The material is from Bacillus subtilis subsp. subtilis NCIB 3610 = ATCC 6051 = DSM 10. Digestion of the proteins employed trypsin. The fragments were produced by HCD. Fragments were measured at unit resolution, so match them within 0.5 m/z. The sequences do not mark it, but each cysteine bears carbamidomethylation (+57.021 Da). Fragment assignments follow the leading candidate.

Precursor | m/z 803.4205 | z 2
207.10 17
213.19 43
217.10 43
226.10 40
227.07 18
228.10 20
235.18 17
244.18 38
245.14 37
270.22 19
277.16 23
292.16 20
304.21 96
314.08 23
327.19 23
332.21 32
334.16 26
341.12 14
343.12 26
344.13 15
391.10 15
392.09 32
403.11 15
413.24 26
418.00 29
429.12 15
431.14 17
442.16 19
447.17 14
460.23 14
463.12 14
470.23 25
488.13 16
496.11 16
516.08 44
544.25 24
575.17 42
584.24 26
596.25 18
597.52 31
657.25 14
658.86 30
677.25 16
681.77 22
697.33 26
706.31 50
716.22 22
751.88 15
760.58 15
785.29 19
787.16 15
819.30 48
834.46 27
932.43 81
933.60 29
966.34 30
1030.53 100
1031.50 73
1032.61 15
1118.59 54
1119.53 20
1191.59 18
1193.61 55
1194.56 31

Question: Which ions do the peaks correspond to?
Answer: y2 +ER 304.21; y6 706.31; y7 +I 819.30; y8 +L 932.43; y10 +SV 1118.59; y12++ +PF 681.77; b2 +KD 244.18; b3 +P 341.12; b4 +F 488.13; b2-H2O 226.10; b4-H2O 470.23; b6-NH3 657.25; a4 460.23; y5 or b5 575.17; y8 M+1 933.60; y10 M+1 1119.53

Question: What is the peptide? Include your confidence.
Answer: KDPFSVLIMGVDER, probability 99%